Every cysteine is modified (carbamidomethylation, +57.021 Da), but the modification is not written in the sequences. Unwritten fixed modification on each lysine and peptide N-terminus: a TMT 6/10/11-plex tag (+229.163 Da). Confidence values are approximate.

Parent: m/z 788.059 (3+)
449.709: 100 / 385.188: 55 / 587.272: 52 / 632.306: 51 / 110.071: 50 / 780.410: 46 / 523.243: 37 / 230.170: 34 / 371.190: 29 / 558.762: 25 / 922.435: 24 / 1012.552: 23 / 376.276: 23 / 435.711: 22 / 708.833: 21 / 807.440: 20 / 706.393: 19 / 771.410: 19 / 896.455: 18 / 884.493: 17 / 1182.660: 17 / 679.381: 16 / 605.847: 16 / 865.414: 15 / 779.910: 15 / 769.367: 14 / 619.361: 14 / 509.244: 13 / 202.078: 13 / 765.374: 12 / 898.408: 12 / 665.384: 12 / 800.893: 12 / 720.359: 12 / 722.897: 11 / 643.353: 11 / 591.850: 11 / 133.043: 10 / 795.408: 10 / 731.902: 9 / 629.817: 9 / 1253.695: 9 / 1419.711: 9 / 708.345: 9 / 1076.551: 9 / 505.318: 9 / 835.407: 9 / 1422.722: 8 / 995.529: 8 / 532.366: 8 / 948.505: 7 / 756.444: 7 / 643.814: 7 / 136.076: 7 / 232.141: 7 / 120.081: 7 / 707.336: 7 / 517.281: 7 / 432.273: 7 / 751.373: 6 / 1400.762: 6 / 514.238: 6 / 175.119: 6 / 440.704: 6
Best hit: TGEDHEFAGIQLQNTLM(ox)GR, 0.99
Chemical formula: C97[13C]4H161N28[15N]O34S
Monoisotopic mass: 2361.1586 Da
Share of listed intensity explained: 53%
Bonds covered: 11 of 18
Precursor neutral mass: 2361.155 Da
Matched peaks: 110.071 is H immonium, 120.081 is F immonium, 175.119 is y1, 230.170 is whole tag, 232.141 is y2, 385.188 is b5++, 440.704 is b6-H2O++, 449.709 is b6++, 514.238 is b7-H2O++, 517.281 is b3, 523.243 is b7++, 558.762 is b8++, 587.272 is b9++, 632.306 is b4, 643.353 is y6-CH4SO, 643.814 is b10++, 769.367 is b5, 771.410 is y7-CH4SO, 835.407 is y7, 884.493 is y8-CH4SO, 898.408 is b6, 1012.552 is y9-CH4SO, 1076.551 is y9, 1182.660 is y11-CH4SO, 1253.695 is y12-CH4SO, 1400.762 is y13-CH4SO

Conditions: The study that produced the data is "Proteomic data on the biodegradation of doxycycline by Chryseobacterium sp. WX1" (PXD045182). This one is from Chryseobacterium sp. P567. Conditions of this sample: strain: WX1; material: cells; time: 24 h; medium: doxycycline degradation medium. Protein digestion was performed with trypsin. Setup: Orbitrap Exploris 480, HCD.